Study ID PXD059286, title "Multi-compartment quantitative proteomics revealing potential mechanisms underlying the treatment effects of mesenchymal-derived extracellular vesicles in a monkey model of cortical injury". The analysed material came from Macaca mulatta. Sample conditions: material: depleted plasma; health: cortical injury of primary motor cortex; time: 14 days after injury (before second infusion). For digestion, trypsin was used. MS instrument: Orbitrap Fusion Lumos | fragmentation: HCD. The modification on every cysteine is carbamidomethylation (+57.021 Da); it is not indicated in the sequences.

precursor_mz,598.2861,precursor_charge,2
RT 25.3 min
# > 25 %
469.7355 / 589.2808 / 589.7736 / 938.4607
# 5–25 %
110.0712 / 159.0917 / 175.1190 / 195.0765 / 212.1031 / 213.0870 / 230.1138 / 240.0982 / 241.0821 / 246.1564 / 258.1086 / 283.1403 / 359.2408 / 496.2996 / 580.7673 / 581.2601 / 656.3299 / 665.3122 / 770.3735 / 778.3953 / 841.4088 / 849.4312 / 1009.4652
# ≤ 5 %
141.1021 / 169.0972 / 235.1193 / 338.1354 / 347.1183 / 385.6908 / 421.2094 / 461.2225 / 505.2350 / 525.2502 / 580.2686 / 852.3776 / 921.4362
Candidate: QEPANCHLAR (prob. 99%)
Mods: only the fixed ones; Molecular formula: C48H78N18O16S; Calculated mass: 1194.5564 Da; Precursor mass error: +1.1 ppm; Explained intensity: 80%; Backbone bonds with an ion: 8 of 9; From protein: Serotransferrin (TF, F7DHR8); Position in protein: 591-600; Taxon: Macaca mulatta; Observed mass: 1194.558 Da; Termini: one end was not made by the enzyme
Labelled peaks:
110.07,imm. H
141.10,int(PA-CO)
169.10,int(PA)
175.12,y1
230.11,a2
240.10,b2-H2O
241.08,b2-NH3
246.16,y2
258.11,b2
283.14,int(PAN)
338.14,b3-NH3
359.24,y3
385.69,y6(2+)
421.21,y7(2+)
461.22,y8-NH3(2+)
469.74,y8(2+)
496.30,y4
525.25,y9-H2O(2+)
589.28,precursor-H2O(2+)
589.77,precursor-NH3(2+)
656.33,y5
770.37,y6
841.41,y7
921.44,y8-NH3
938.46,y8